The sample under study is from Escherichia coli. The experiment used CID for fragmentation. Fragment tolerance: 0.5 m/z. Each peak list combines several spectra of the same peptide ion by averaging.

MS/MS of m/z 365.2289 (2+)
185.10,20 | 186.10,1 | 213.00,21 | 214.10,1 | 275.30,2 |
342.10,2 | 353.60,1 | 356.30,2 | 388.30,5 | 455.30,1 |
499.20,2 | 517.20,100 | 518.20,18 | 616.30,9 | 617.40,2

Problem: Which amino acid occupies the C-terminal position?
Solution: Lysine (K).

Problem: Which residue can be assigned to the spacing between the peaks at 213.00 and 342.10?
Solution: Gap 129.10: glutamate (E), residue mass 129.04.

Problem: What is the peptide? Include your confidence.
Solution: LVELGAK, probability 0.99

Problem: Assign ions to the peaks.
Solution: 185.10 a2 | 213.00 b2 | 275.30 y3 | 342.10 b3 | 356.30 prec-H2O^2+ | 388.30 y4 | 455.30 b4 | 499.20 y5-H2O | 517.20 y5 | 518.20 y5 iso1 | 616.30 y6 | 617.40 y6 iso1